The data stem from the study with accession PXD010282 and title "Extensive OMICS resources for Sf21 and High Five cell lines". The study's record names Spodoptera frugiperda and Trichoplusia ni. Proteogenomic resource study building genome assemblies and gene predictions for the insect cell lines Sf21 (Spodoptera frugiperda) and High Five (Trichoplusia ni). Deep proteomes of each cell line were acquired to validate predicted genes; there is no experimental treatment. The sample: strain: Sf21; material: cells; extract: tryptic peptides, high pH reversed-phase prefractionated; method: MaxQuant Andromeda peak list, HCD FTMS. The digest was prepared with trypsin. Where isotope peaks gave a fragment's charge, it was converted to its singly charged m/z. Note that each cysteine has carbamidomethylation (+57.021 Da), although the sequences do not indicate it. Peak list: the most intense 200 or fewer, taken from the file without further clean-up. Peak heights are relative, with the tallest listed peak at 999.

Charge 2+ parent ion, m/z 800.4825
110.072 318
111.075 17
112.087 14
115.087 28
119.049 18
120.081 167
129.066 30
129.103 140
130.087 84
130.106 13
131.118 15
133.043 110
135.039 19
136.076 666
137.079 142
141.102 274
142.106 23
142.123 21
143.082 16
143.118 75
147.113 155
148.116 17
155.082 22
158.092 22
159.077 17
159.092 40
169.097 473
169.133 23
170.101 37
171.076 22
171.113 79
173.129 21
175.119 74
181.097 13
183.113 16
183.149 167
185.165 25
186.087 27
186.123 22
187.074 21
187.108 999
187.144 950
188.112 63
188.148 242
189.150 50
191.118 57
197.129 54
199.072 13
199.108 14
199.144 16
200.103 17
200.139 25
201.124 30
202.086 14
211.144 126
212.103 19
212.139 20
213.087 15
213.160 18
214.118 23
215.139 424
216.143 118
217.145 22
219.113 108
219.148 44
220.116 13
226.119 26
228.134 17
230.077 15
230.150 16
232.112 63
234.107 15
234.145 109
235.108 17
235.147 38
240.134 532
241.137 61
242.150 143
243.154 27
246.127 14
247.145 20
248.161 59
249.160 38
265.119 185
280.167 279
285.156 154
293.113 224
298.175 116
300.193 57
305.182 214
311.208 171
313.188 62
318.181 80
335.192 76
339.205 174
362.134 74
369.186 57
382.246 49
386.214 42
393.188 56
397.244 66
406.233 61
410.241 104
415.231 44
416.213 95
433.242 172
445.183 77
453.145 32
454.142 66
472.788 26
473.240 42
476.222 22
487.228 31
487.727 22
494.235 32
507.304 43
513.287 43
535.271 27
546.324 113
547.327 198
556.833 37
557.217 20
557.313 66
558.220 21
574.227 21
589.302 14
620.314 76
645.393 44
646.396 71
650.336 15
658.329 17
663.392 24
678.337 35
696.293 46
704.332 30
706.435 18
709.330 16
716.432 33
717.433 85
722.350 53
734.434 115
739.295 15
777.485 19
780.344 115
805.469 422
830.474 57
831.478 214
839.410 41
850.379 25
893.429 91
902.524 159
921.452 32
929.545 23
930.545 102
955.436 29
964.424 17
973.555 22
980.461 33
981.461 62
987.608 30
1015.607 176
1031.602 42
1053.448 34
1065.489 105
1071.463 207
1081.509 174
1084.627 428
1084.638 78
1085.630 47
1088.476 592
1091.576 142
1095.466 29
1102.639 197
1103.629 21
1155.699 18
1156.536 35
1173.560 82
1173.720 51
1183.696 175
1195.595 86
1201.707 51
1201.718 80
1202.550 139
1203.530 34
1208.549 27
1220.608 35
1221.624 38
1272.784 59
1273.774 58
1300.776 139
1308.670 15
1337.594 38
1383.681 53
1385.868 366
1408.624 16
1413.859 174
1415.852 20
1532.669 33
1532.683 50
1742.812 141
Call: APARPGAIAPLSVVIPA, very strong
Mods: none
Elemental formula: C74H126N20O19
Calculated monoisotopic mass: 1598.9508 Da
Cleavages seen: 10 of 16
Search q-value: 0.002
Residues whose order the peaks leave open: A1-P2, R4-I8, P16-A17
Fragment assignments: 187.108 is y2; 300.193 is y3; 716.432 is y15²⁺; 169.097 is b2; 240.134 is b3; 734.434 is b8; 805.469 is b9; 902.524 is b10; 1015.607 is b11; 1102.639 is b12; 1201.707 is b13; 1300.776 is b14; 1413.859 is b15; 777.485 is y8-H2O; 1084.627 is b12-H2O; 1183.696 is b13-H2O; 141.102 is a2; 212.139 is a3; 706.435 is a8; 987.608 is a11; 1173.720 is a13; 1272.784 is a14; 1385.868 is a15; 226.119 is internal PGA; 242.150 is internal GAI; 280.167 is internal PLS-H2O; 298.175 is internal PLS; 313.188 is internal GAIA; 339.205 is internal PGAI; 397.244 is internal PLSV; 410.241 is internal PGAIA; 112.087 is Imm-R-NH3; 142.106 is a2 13C; 170.101 is b2 13C; 188.112 is y2 13C; 241.137 is b3 13C; 243.154 is internal GAI 13C; 1085.630 is b12-H2O 13C